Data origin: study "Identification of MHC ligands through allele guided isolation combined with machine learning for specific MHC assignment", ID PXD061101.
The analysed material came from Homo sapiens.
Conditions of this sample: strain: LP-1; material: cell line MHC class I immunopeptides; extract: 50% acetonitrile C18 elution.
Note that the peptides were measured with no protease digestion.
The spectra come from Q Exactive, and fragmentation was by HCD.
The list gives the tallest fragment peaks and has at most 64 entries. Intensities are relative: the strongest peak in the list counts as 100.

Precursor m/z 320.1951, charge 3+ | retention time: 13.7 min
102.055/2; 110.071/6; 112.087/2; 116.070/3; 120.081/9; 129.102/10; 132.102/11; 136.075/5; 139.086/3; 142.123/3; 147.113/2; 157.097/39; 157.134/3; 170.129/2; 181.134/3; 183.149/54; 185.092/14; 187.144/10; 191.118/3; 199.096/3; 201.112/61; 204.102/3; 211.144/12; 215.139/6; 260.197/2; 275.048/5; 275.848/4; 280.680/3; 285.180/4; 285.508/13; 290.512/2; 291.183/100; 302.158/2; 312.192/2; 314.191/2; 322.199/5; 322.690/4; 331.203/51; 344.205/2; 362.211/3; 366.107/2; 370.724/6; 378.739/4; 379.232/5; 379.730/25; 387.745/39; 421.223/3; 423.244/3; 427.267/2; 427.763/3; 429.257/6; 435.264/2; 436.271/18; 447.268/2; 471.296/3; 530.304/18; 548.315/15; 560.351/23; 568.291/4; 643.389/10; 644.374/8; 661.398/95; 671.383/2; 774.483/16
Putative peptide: SPITGRSKL
Confidence: high
Modified residues: none
Formula: C41H75N13O13
Theoretical neutral mass: 957.5607 Da
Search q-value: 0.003
Protein: Metalloendopeptidase OMA1, mitochondrial (OMA1, Q96E52)
Measured neutral mass: 957.563 Da
Matched peaks: {"y8+++": 291.183, "y6": 661.398, "PI-CO internal": 183.149, "y6++": 331.203, "a2": 157.097, "y7++": 387.745, "y5": 560.351, "y8++": 436.271, "y7": 774.483, "b2": 185.092, "PI internal": 211.144, "y1": 132.102, "y6-H2O": 643.389, "IT-CO internal": 187.144, "y6-NH3": 644.374, "IT internal": 215.139, "GRSK internal": 429.257, "y7-NH3++": 379.232, "y6-H2O++": 322.199, "y7-H2O++": 378.739, "y6-NH3++": 322.690, "y8-NH3++": 427.763, "y5++": 280.680, "precursor-H2O+++": 314.191, "y8-H2O++": 427.267, "PIT internal": 312.192, "y2": 260.197, "imm. R-NH3": 112.087}